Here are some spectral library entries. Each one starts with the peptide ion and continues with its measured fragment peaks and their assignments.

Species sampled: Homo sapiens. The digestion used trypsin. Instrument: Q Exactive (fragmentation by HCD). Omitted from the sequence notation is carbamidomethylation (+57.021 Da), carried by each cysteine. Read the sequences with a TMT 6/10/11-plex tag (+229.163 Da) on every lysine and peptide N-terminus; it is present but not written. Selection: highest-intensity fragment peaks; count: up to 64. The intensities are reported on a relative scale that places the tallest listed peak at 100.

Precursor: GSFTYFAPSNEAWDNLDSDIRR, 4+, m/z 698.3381
120.081 = 97 (imm F), 136.076 = 63 (imm Y), 157.097 = 7 (internal PS-CO), 159.092 = 10 (imm W), 175.119 = 33 (y1), 185.092 = 7 (internal PS), 202.082 = 6 (internal SN), 222.656 = 6 (y3^2), 230.170 = 10 (tag ion), 244.092 = 9 (internal NE)
281.124 = 5 (internal PSN-H2O), 287.192 = 7 (b1), 288.203 = 8, 299.135 = 8 (internal PSN), 302.668 = 7, 315.130 = 7 (internal NEA), 323.684 = 7 (y5^2), 331.125 = 5 (internal SNE), 374.223 = 15 (b2), 384.272 = 7
427.277 = 9 (y3-NH3), 428.177 = 14 (internal PSNE), 444.304 = 24 (y3), 493.297 = 9 (a3), 494.762 = 23 (y8^2), 499.215 = 8 (internal SFTY), 521.292 = 33 (b3), 550.301 = 6, 578.312 = 12, 586.333 = 6
594.345 = 18 (a4), 604.330 = 42 (b4-H2O), 607.340 = 8, 607.843 = 12, 622.340 = 100 (b4), 628.352 = 8 (y5-H2O), 629.333 = 11 (y5-NH3), 645.313 = 11 (y10^2), 646.363 = 18 (y5), 680.831 = 15 (y11^2)
744.364 = 5 (y6-NH3), 745.358 = 8 (y12^2), 757.409 = 37 (a5), 767.391 = 13 (b5-H2O), 784.404 = 6, 785.403 = 94 (b5), 793.861 = 6 (y13-NH3^2), 800.320 = 7, 802.377 = 8 (y13^2), 814.408 = 5
837.380 = 6 (y14-NH3^2), 845.890 = 20 (y14^2), 885.912 = 8 (y15-NH3^2), 894.419 = 41 (y15^2), 904.477 = 8 (a6), 916.435 = 6, 930.442 = 10, 932.472 = 22 (b6), 971.492 = 10 (y8-NH3), 988.513 = 10 (y8)
1003.505 = 10 (b7), 1086.523 = 7 (y9-NH3), 1272.596 = 7 (y10-NH3), 1343.632 = 6 (y11-NH3)
Confidence: confident, 99%